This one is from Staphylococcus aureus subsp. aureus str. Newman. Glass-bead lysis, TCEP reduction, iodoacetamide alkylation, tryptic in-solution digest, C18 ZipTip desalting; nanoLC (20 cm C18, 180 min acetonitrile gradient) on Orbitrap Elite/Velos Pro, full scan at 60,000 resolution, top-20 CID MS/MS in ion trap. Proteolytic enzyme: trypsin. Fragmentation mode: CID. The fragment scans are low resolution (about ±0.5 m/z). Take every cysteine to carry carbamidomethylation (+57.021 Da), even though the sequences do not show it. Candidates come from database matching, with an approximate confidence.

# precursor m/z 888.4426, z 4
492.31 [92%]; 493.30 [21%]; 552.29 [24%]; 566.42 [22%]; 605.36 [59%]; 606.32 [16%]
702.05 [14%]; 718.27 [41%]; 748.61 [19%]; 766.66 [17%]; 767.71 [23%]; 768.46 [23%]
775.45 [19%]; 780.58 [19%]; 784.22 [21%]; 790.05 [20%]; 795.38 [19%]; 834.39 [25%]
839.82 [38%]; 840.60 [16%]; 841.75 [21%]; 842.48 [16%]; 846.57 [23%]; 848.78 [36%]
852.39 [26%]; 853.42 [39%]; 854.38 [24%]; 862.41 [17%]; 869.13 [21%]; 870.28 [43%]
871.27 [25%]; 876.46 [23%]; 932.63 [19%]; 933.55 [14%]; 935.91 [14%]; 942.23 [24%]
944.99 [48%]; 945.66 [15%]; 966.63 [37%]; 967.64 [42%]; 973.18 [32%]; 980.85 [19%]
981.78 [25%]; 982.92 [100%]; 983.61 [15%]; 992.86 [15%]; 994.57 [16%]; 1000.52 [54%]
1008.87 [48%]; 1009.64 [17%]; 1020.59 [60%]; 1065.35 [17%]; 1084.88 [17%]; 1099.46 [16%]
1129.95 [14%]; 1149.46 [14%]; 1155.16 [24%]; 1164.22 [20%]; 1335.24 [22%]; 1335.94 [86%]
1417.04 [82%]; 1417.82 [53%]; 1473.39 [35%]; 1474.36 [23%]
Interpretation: LGFYAPTAGQEASQLASQ(+0.98)YALEKEDYILPGYR
Match probability: 35%
Alternative assignments: LGFYAPTAGQEASQLASQYALEKEDYILPGYR isolated at M+1, probability 20%; LGFYAPTAGQEASQ(+0.98)LASQYALEKEDYILPGYR, probability 15%; LGFYAPTAGQ(+0.98)EASQLASQYALEKEDYILPGYR, probability 10%; anything else, probability 20%
Marked peaks, assuming the first: y4 at 492.31, y4 isotope at 493.30, b5 at 552.29, y5 at 605.36, y5 isotope at 606.32, y6 at 718.27, y12^2 at 748.61, y13^2 at 784.22, b19^2 at 992.86, y17^2 at 1008.87, y19^2 at 1129.95, b22^2 at 1149.46, b25^2 at 1335.94, b26^2 at 1417.04